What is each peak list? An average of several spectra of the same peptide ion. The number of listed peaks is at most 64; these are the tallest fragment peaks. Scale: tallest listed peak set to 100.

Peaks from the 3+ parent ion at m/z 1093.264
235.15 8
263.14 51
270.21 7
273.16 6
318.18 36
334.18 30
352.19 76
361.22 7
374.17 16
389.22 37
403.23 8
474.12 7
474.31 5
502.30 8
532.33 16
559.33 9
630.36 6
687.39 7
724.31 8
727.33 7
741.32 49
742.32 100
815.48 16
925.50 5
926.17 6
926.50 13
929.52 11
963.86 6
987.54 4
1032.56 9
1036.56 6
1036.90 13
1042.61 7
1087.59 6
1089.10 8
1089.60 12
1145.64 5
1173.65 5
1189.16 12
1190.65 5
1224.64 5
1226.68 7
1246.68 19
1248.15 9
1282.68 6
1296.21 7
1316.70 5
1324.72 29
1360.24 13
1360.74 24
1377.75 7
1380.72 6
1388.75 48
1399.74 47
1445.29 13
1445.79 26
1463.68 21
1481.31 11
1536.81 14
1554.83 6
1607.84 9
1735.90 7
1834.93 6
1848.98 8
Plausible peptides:
1. AVFALGAGVDSILSKLQAHPEMLNPSVPLFR | very strong, 99%
Modifications: none
Theoretical neutral mass: 3276.7693 Da
Share of listed intensity explained: 52%
Backbone bonds with an ion: 22 of 30
From protein: Glyoxylate/hydroxypyruvate reductase A (ghrA, P75913)
Protein's organism: Escherichia coli
Peak labels:
- b3+, 318.18
- a4+, 361.22
- internal EML, 374.17
- b4+, 389.22
- a5+, 474.31
- b5+, 502.30
- y4+, 532.33
- b6+, 559.33
- b7+, 630.36
- b8+, 687.39
- y7+, 815.48
- y8+, 929.52
- y28+++, 987.54
- y18++, 1032.56
- y29+++, 1036.56
- y29+++ isotope, 1036.90
- y9+, 1042.61
- precursor-NH3+++, 1087.59
- y19++, 1089.10
- y19++ isotope, 1089.60
- y20++, 1145.64
- y10+, 1173.65
- y21++, 1189.16
- y22++, 1246.68
- y23++, 1296.21
- y24++, 1324.72
- y25++, 1360.24
- y25++ isotope, 1360.74
- y26++, 1388.75
- y12+, 1399.74
- y27++, 1445.29
- y27++ isotope, 1445.79
- y13+, 1536.81
- y14+, 1607.84
- y15+, 1735.90
- y16+, 1848.98

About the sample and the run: Organism(s): Escherichia coli. Spectra were acquired by HCD fragmentation.